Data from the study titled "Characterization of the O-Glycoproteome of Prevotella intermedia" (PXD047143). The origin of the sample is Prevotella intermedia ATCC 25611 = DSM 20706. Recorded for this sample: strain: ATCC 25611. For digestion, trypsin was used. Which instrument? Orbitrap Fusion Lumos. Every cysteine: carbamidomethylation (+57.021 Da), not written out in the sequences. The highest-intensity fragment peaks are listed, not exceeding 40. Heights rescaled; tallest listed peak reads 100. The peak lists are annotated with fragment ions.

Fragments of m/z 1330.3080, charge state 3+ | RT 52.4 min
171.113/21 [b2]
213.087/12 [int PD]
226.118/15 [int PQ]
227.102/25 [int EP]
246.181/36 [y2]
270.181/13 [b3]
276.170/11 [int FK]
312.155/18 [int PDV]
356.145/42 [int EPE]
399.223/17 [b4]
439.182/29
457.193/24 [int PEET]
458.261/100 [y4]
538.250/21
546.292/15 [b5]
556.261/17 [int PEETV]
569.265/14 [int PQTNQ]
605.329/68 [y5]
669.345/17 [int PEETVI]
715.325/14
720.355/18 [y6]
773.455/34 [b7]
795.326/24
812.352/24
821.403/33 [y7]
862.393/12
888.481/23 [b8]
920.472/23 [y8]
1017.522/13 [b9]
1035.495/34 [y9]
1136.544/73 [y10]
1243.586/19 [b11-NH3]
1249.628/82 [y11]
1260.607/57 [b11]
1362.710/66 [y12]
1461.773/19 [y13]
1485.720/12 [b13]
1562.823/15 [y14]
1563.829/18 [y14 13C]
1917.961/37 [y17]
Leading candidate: AVVEFKVDENEPQTNQGGEPEETVILTDVTDFPDVK (confidence 99%)
Modified residues: none; Bond coverage: 22 of 35; Residues whose order the peaks leave open: A1-V2, K6-V7, N10-E11, P12-Q13, T14-E19, P20-E22, P33-D34, V35-K36